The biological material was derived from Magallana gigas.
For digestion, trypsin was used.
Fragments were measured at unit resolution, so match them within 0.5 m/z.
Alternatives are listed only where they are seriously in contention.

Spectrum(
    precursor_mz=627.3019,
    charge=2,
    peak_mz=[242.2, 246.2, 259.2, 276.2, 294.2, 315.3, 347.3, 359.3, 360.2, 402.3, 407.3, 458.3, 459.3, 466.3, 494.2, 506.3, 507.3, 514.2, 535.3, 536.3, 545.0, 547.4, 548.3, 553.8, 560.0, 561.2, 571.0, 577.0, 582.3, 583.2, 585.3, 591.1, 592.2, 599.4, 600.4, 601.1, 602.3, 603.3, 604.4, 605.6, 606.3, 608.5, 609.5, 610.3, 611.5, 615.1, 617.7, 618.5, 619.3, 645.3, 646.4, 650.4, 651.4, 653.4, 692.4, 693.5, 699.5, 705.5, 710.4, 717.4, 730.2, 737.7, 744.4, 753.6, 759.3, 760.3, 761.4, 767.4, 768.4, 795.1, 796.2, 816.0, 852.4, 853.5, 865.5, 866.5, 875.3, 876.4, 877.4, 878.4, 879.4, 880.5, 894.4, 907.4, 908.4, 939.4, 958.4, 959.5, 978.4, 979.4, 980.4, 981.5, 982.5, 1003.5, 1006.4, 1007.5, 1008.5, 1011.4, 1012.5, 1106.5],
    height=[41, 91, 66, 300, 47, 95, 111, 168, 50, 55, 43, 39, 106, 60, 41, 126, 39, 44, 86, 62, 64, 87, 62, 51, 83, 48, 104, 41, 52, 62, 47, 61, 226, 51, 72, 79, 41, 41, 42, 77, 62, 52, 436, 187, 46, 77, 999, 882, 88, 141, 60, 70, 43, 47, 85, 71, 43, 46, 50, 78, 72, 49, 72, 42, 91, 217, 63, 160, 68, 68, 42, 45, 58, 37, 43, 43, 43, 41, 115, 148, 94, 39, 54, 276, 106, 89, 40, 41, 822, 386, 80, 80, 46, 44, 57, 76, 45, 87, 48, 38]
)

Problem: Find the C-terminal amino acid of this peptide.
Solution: Lysine, i.e. K.

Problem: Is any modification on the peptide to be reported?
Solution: Nope.

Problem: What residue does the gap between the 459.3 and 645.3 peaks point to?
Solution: The interval measures 186.0 and matches tryptophan (W), residue mass 186.1.

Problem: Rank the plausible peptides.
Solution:
* FQAFDWGSPAK [very strong]

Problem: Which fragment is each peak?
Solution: 259.2 [b2-NH3]; 276.2 [b2]; 315.3 [y3]; 347.3 [b3]; 402.3 [y4]; 459.3 [y5]; 466.3 [a4]; 494.2 [b4]; 592.2 [b5-NH3]; 609.5 [b5]; 610.3 [b5 M+1]; 645.3 [y6]; 646.4 [y6 M+1]; 760.3 [y7]; 761.4 [y7 M+1]; 852.4 [b7]; 853.5 [b7 M+1]; 907.4 [y8]; 908.4 [y8 M+1]; 939.4 [b8]; 978.4 [y9]; 979.4 [y9 M+1]; 1106.5 [y10]

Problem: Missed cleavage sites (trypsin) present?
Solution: Missed sites: 0.